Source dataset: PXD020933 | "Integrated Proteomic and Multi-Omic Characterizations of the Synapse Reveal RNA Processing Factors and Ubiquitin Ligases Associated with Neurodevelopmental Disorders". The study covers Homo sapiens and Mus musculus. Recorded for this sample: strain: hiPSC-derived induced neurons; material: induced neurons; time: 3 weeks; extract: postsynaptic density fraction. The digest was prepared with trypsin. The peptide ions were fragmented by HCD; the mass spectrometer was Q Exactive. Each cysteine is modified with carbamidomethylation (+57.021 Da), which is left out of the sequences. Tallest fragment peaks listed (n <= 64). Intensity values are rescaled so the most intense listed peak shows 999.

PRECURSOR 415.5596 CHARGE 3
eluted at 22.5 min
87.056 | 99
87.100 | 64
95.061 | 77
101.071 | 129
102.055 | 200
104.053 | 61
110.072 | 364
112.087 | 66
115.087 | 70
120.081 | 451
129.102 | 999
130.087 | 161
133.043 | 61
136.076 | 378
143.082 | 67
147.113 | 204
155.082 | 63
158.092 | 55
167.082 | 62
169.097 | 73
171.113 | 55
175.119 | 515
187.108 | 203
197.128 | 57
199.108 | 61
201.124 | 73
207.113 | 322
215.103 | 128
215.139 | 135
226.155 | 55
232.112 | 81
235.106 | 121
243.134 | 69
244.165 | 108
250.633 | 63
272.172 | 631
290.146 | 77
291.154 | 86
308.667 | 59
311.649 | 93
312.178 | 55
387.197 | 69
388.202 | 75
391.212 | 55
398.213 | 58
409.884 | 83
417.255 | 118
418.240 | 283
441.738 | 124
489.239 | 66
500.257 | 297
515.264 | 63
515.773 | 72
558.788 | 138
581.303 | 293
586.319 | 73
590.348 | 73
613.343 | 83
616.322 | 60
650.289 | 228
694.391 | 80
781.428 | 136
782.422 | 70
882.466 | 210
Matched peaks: 112.087 = imm. R-17, 120.081 = imm. F, 136.076 = imm. Y, 158.092 = y1-17, 175.119 = y1, 199.108 = b2-17, 290.146 = y2, 291.154 = y4^2, 391.212 = y6^2, 409.884 = p-17^3, 418.240 = y3, 441.738 = y7^2, 515.264 = y8^2, 558.788 = y9^2, 581.303 = y4, 694.391 = y5, 781.428 = y6, 882.466 = y7
Suggested sequence: KSFTSLYKDR
Probability: 0.99
Modified residues: none; Elemental formula: C56H89N15O17; Calculated mass: 1243.6561 Da; Backbone bonds with an ion: 9 of 9; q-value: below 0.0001; Residues whose order the peaks leave open: none